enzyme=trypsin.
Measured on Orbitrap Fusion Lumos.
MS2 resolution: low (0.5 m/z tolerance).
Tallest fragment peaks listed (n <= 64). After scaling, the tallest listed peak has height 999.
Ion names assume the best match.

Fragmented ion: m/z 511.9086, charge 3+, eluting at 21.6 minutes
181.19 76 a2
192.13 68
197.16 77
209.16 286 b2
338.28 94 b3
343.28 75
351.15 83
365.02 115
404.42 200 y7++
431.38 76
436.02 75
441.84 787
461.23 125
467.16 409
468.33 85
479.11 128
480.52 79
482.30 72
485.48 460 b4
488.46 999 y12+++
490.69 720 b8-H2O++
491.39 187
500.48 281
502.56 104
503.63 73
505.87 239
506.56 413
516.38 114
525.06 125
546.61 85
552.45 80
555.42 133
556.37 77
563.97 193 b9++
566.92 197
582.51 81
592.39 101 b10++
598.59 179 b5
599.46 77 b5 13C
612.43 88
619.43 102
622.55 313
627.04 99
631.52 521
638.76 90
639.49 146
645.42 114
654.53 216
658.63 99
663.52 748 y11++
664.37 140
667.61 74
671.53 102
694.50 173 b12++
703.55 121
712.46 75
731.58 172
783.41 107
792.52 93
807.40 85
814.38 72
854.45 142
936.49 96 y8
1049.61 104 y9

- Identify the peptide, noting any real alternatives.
  AHEM[Oxidation]IENREGFGK
P(correct): 99%

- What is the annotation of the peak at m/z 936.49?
  m/z 936.49 is assigned as y8, that is, the last 8 residues (ENREGFGK), charge 1+.

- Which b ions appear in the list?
  b2, b3, b4, b5, b9, b10 and b12.

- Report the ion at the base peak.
  The ion at m/z 488.46 is y12+++, corresponding to the last 12 residues (HEMIENREGFGK), charge 3+.